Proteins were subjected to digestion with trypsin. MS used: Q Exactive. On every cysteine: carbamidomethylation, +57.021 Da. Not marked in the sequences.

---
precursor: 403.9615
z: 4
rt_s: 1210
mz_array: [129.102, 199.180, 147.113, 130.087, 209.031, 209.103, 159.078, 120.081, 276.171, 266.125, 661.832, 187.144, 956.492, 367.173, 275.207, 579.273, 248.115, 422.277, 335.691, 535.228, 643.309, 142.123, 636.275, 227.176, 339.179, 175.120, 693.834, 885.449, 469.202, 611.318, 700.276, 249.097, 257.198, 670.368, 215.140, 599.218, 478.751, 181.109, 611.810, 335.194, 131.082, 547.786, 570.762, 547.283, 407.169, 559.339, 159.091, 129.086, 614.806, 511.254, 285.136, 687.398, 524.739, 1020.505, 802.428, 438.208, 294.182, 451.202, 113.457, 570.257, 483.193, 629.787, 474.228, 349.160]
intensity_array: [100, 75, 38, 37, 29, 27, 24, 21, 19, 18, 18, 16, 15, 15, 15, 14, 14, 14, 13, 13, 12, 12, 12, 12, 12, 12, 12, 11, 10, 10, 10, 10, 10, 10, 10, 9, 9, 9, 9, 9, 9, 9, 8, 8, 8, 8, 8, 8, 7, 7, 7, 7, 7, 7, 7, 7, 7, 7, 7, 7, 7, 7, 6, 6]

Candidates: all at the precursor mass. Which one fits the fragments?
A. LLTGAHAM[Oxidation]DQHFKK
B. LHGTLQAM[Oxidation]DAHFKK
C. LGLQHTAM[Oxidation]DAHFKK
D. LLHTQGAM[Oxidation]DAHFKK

A, peptide LLTGAHAM[Oxidation]DQHFKK.

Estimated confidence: almost certain
Fragment assignments: 129.102 y1-H2O | 199.180 a2 | 147.113 y1 | 130.087 y1-NH3 | 120.081 imm. F | 266.125 GAH internal | 661.832 y12-CH4SO 2+ | 956.492 y8-CH4SO | 367.173 TGAH internal | 275.207 y2 | 579.273 y9 2+ | 422.277 y3 | 335.691 y5-NH3 2+ | 643.309 y11 2+ | 227.176 b2 | 693.834 y12 2+ | 257.198 y2-H2O | 670.368 y5-NH3 | 547.786 y9-CH4SO 2+ M+1 | 570.762 y9-NH3 2+ | 547.283 y9-CH4SO 2+ | 559.339 y4 | 614.806 y10 2+ | 687.398 y5 | 1020.505 y8 | 802.428 y6